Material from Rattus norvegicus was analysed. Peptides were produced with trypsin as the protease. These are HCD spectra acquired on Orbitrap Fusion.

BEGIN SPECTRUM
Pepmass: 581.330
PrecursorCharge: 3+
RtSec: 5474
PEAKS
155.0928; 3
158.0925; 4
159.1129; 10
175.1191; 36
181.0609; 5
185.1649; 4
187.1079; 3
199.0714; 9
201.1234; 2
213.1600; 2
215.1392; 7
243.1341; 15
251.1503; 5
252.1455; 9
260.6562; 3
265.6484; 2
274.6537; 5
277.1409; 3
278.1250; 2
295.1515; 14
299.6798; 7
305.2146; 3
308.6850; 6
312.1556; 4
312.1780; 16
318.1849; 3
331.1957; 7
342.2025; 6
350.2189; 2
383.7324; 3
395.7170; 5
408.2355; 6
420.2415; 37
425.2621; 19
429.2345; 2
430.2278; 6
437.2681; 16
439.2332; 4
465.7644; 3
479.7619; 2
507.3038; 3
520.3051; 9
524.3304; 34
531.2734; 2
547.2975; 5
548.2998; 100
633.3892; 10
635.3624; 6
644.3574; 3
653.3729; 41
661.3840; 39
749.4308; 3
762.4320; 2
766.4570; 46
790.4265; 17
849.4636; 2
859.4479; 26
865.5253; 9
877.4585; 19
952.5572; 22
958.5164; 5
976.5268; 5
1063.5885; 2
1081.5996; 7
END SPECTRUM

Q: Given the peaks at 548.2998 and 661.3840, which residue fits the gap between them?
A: The separation is 113.0842, consistent with leucine or isoleucine (L/I) at residue mass 113.0841.

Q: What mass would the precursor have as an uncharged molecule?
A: First m/z − 1.00728, then × 3: 1740.968 Da.

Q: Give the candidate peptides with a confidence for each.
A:
1) (+304.21)-DQLESVLEVLHR: near certain

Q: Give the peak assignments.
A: 548.30 = b2, 766.46 = y6, 653.37 = y5, 661.38 = b3, 420.24 = b1, 175.12 = y1, 524.33 = y4, 859.45 = b5-H2O, 952.56 = y8, 877.46 = b5, 425.26 = y3, 790.43 = b4, 312.18 = y2, 243.13 = internal LE, 295.15 = y2-NH3, 159.11 = internal SV-CO, 633.39 = a3, 865.53 = y7, 520.31 = a2, 1081.60 = y9, 215.14 = internal LE-CO, 408.24 = y3-NH3, 342.20 = internal VLE, 635.36 = y5-H2O, 251.15 = internal LH, 958.52 = b6-H2O, 976.53 = b6, 185.16 = internal VL-CO, 158.09 = y1-NH3, 318.18 = y5-H2O²⁺, 187.11 = internal SV, 644.36 = b3-NH3, 507.30 = y4-NH3, 749.43 = y6-NH3, 383.73 = y6²⁺, 305.21 = cleaved tag, 1063.59 = y9-H2O, 213.16 = internal VL, 531.27 = b2-NH3, 350.22 = internal VLH, 762.43 = a4, 849.46 = a5, 429.23 = internal LESV

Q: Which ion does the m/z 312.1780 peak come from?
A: You are looking at y2 at m/z 312.1780, which corresponds to the last 2 residues (HR), charge 1+.

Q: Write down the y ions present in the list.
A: y1, y2, y3, y4, y5, y6, y7, y8 and y9.

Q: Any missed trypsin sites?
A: None were missed.

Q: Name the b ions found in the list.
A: b1, b2, b3, b4, b5 and b6.